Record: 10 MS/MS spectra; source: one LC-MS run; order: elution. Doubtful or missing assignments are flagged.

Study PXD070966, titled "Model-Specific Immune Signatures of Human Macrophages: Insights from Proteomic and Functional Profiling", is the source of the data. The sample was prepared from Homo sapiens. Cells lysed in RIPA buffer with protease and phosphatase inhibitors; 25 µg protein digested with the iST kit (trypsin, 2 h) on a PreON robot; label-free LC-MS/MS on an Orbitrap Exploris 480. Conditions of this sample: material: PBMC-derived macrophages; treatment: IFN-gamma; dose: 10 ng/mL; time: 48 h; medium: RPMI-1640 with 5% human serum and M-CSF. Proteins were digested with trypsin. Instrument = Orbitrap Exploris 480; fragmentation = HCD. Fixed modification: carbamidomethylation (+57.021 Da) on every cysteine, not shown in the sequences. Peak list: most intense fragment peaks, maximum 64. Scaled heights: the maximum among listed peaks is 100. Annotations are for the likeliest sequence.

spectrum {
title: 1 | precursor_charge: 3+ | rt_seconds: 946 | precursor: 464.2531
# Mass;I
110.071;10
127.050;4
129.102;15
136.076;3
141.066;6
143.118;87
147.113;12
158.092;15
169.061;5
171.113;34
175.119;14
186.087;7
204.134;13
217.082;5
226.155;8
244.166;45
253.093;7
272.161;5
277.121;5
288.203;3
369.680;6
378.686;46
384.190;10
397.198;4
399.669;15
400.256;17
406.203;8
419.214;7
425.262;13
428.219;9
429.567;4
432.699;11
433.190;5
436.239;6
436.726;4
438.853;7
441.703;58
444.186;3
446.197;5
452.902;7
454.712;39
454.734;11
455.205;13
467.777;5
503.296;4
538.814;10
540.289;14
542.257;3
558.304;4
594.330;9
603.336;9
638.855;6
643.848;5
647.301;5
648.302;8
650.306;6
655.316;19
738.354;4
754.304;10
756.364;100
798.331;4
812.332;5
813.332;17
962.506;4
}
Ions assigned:
y1: 147.113
y2: 244.166
y8++: 467.777
y9++: 503.296
y10++: 538.814
y11++: 603.336
y12++: 638.855
b2: 186.087
y1-H2O: 129.102
y2-H2O: 226.155
y11-H2O++: 594.330
b2-NH3: 169.061
a2: 158.092
immonium H: 110.071
Putative peptide: NAEAAHQAQLIPK (0.99)
Elemental formula: C60H99N19O19; Mass error: +0.7 ppm; Matched intensity: 19%; Bond coverage: 7 of 12; Residues the ladder does not order: H6-I11

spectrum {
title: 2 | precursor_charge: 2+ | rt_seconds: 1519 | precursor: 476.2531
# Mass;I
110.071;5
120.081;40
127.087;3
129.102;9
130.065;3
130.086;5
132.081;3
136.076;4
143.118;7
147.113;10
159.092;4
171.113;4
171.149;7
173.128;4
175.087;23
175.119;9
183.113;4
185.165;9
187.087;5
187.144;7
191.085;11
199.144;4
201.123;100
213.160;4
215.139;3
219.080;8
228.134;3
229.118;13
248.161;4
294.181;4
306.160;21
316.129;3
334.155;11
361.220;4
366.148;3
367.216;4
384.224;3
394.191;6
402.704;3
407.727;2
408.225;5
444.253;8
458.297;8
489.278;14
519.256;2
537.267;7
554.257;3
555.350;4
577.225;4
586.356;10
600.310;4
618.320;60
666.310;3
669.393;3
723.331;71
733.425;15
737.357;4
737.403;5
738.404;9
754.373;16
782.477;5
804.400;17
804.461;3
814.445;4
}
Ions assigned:
y1: 147.113
y2: 248.161
y4: 458.297
y6: 586.356
y7: 733.425
y7++: 367.216
y8: 804.461
b2: 219.080
b3: 366.148
y1-H2O: 129.102
y1-NH3: 130.086
a2: 191.085
parent-CH4SO++: 444.253
immonium F: 120.081
Putative peptide: M(+15.99)AFGAPLTK (0.99)
Elemental formula: C43H70N10O12S; Mass error: +2.2 ppm; Matched intensity: 20%; Bond coverage: 6 of 8; Residues the ladder does not order: G4-A5, P6-L7
Looks chimeric with: DLGEENFK, charge 2, m/z 476.22; its peaks: b2 229.118, y2 294.181, y3 408.225, y4 537.267, y5 666.310, y6 723.331

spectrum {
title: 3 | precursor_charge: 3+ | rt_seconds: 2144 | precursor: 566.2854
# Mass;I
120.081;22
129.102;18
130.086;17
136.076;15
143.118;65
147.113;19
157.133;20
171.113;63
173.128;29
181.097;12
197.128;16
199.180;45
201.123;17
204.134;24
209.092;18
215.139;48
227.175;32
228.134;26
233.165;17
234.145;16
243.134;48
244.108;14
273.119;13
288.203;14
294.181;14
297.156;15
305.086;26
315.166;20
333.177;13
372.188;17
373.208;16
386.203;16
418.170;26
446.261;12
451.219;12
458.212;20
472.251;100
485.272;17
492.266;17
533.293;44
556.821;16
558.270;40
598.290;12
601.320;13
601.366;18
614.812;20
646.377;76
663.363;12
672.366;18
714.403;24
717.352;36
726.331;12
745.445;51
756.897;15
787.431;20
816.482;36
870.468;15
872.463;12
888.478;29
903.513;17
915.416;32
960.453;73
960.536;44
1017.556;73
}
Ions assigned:
y1: 147.113
y2: 234.145
y8: 915.416
y8++: 458.212
y10++: 558.270
y11++: 614.812
y1-H2O: 129.102
y1-NH3: 130.086
b2-H2O: 209.092
b4-H2O: 451.219
Putative peptide: EPLEISISQDVHDSK (0.90)
Elemental formula: C72H117N19O28; Mass error: +1.7 ppm; Matched intensity: 12%; Bond coverage: 5 of 14; Residues the ladder does not order: E1-E4, S6-I7, S8-D13

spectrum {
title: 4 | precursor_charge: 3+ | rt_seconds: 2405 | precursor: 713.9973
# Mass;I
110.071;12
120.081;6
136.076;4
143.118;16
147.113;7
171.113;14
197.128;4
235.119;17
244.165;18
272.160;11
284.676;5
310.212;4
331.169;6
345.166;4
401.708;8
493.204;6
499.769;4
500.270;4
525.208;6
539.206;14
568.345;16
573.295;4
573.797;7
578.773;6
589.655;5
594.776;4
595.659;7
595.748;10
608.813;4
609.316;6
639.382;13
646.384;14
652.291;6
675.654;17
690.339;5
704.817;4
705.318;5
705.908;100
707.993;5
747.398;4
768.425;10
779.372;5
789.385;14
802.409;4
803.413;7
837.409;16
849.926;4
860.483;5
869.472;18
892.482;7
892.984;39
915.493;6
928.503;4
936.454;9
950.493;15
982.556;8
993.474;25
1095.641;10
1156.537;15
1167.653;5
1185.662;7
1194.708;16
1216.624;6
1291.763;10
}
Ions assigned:
y1: 147.113
y6: 690.339
y7: 837.409
y8: 950.493
y17+++: 675.654
b9++: 539.206
b10++: 595.748
b11++: 652.291
parent-H2O+++: 707.993
immonium H: 110.071
immonium F: 120.081
Putative peptide: DPDDHTVCHLLFANQTEK (0.90)
Elemental formula: C91H138N26O32S; Mass error: +0.4 ppm; Matched intensity: 17%; Bond coverage: 6 of 17; Residues the ladder does not order: P2-H9, A13-E17

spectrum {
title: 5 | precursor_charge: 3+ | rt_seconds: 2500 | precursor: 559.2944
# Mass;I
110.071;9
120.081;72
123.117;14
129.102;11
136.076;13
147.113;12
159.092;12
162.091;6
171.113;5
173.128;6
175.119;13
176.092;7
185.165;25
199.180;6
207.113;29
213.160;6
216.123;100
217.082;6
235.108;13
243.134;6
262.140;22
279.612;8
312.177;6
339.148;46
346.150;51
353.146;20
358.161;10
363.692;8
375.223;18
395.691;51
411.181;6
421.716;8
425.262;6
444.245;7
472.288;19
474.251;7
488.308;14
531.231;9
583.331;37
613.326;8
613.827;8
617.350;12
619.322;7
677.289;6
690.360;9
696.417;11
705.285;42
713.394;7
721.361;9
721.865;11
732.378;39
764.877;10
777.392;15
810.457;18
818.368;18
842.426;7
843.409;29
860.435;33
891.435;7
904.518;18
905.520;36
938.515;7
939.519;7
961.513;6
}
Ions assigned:
y1: 175.119
y4: 472.288
y5: 619.322
y6: 690.360
y7: 777.392
y9: 961.513
y7-CH4SO: 713.394
Putative peptide: SSQVAIEALSAM(+15.99)PTVR (0.90)
Elemental formula: C70H122N20O25S; Mass error: +0.2 ppm; Matched intensity: 7%; Bond coverage: 6 of 15; Residues the ladder does not order: S1-E7, A8-L9, P13-V15
Looks chimeric with: FSSETWQNLGTLHR, charge 3, m/z 559.28; its peaks: b2 235.108, y2 312.177, y3 425.262, y5 583.331, y6 696.417, y7 810.457, y8 938.515

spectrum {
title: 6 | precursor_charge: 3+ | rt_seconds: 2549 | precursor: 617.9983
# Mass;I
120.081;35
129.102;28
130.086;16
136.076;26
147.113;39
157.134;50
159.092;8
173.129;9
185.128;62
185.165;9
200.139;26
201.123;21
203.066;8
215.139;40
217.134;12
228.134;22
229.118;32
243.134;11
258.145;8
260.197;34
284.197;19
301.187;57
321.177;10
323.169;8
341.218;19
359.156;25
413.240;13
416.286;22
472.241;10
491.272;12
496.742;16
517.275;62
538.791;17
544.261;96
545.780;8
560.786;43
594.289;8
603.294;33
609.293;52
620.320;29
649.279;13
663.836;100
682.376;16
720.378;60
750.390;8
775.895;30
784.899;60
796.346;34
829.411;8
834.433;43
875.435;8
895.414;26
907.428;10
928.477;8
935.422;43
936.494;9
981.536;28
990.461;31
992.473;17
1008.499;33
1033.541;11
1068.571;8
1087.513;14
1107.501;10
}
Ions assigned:
y1: 147.113
y2: 260.197
y9: 981.536
y9++: 491.272
y10: 1068.571
y12++: 620.320
y13++: 663.836
y14++: 720.378
y15++: 784.899
y16++: 834.433
b2: 185.128
b3: 284.197
b4: 413.240
y1-H2O: 129.102
y1-NH3: 130.086
y4-NH3++: 215.139
y15-H2O++: 775.895
a2: 157.134
LSG internal: 258.145
Putative peptide: ALVELSGNSPHDVSSVLK (0.99)
Elemental formula: C80H134N22O28; Mass error: -0.4 ppm; Matched intensity: 40%; Bond coverage: 9 of 17; Residues the ladder does not order: A1-L2, G7-N8, P10-V16

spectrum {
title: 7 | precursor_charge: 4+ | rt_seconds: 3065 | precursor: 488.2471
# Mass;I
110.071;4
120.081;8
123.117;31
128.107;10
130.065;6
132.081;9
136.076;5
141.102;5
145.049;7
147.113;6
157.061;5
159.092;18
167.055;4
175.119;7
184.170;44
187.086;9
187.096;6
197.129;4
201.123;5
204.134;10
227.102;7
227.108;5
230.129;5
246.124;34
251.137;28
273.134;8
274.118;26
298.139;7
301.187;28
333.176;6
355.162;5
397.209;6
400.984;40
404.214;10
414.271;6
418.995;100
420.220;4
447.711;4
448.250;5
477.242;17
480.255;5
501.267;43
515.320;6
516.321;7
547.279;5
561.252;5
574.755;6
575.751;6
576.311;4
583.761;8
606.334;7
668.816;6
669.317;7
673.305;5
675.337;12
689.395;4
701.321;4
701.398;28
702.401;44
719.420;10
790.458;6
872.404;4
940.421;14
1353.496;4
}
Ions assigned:
y1: 147.113
y2: 204.134
y3: 333.176
y4: 404.214
y5: 501.267
y5++: 251.137
b7: 940.421
b9++: 583.761
b11++: 668.816
y9-H2O++: 448.250
b9-H2O++: 574.755
PAE internal: 298.139
PAEG internal: 355.162
PEIG internal: 397.209
immonium H: 110.071
immonium F: 120.081
immonium W: 159.092
b11++ 13C: 669.317
Putative peptide: QFHFHGWPEIGIPAEGK (0.99)
Elemental formula: C93H128N24O23; Mass error: +0.4 ppm; Matched intensity: 24%; Bond coverage: 8 of 16; Residues the ladder does not order: Q1-W7, P8-E9, I10-G11
Looks chimeric with: SDIDEIVLVGGSTR, charge 3, m/z 487.59; its peaks: y1 175.119, y4 420.220, y5 477.242, y6 576.311, b6 673.305, y7 689.395

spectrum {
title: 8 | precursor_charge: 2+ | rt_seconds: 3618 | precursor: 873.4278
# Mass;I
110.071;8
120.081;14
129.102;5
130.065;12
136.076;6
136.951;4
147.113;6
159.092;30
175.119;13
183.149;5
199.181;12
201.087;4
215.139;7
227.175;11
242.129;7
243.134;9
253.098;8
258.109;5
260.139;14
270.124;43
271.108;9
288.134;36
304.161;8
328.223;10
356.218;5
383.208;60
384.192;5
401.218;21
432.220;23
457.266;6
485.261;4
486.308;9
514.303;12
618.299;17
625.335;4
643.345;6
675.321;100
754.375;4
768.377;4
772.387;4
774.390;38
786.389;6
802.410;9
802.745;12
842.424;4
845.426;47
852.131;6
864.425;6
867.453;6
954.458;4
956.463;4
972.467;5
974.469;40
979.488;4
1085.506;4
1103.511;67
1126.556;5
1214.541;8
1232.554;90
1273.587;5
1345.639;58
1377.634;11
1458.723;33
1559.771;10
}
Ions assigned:
y1: 175.119
y2: 304.161
y3: 432.220
y4: 618.299
y5: 675.321
y6: 774.390
y7: 845.426
y8: 974.469
y9: 1103.511
y10: 1232.554
y11: 1345.639
y12: 1458.723
y13: 1559.771
b2: 288.134
b3: 401.218
b4: 514.303
b5: 643.345
b6: 772.387
b8: 972.467
y8-H2O: 956.463
y9-H2O: 1085.506
y10-H2O: 1214.541
b2-H2O: 270.124
b3-H2O: 383.208
b5-H2O: 625.335
b6-H2O: 754.375
b8-H2O: 954.458
a2: 260.139
a4: 486.308
parent-H2O++: 864.425
LL-CO internal: 199.181
EA internal: 201.087
TL internal: 215.139
LL internal: 227.175
LE internal: 243.134
QE internal: 258.109
TLL internal: 328.223
LLE internal: 356.218
TLLE internal: 457.266
LLEE internal: 485.261
immonium W: 159.092
Putative peptide: WTLLEEEAVGWQER (0.99)
Elemental formula: C79H116N20O25; Mass error: -0.6 ppm; Matched intensity: 85%; Bond coverage: 13 of 13; Residues the ladder does not order: none

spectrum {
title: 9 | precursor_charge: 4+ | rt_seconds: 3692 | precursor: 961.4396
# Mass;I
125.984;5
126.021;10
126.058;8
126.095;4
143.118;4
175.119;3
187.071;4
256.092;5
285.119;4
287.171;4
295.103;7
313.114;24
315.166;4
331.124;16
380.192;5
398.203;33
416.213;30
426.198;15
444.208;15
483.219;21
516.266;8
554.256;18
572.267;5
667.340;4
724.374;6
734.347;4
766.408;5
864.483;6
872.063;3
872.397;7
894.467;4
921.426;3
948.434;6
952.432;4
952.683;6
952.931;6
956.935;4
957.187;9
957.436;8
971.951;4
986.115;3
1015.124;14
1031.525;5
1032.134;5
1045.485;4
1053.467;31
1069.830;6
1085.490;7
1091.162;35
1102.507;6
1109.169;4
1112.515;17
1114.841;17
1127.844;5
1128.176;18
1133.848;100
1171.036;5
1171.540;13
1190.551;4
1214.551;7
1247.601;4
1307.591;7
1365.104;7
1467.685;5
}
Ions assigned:
y1: 175.119
y6: 766.408
y7: 894.467
y8: 1031.525
y8++: 516.266
y10: 1247.601
y12: 1467.685
y12++: 734.347
y15++: 921.426
y16++: 971.951
y17++: 1045.485
y18++: 1102.507
y19++: 1171.036
y20++: 1214.551
y21++: 1307.591
y21+++: 872.063
y22++: 1365.104
y24+++: 986.115
y25+++: 1015.124
y26+++: 1053.467
y27+++: 1091.162
y28+++: 1114.841
y29+++: 1133.848
y30+++: 1171.540
y31+++: 1190.551
b2: 187.071
b4: 331.124
b5: 444.208
b7: 572.267
b3-H2O: 256.092
b4-H2O: 313.114
b5-H2O: 426.198
b6-H2O: 483.219
b7-H2O: 554.256
b8-H2O: 667.340
a5: 416.213
parent-H2O++++: 956.935
parent-NH3++++: 957.187
SNL internal: 315.166
y21+++ 13C: 872.397
parent-NH3++++ 13C: 957.436
Putative peptide: EGSGIGAIDSNLDWSHNFTNM(+15.99)LGYTDHQFTELTR (0.99)
Elemental formula: C166H244N46O58S; Mass error: +0.4 ppm; Matched intensity: 73%; Bond coverage: 23 of 33; Residues the ladder does not order: E1-G2, N11-L12, N20-L22, G23-Y24, T25-D26, F29-T33

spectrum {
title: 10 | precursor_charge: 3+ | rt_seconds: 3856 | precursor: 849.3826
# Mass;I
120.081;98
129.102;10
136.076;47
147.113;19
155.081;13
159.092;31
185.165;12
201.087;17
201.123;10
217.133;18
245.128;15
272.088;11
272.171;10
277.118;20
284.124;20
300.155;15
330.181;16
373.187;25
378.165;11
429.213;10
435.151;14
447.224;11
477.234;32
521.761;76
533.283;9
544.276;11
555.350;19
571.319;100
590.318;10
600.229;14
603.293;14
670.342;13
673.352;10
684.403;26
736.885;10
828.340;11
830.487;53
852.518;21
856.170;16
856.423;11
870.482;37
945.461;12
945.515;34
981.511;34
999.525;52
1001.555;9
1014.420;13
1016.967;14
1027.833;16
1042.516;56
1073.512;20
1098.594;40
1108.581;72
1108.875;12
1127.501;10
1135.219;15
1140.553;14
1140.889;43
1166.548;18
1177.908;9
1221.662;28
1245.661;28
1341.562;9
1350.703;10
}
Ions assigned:
y1: 147.113
y7: 673.352
y10: 945.461
y11: 1042.516
y11++: 521.761
y12++: 603.293
b11: 1341.562
y1-H2O: 129.102
y6-NH3++: 300.155
immonium F: 120.081
immonium Y: 136.076
immonium W: 159.092
Putative peptide: YSFDGLDLDWEYPGSQGSPAVDK (0.60)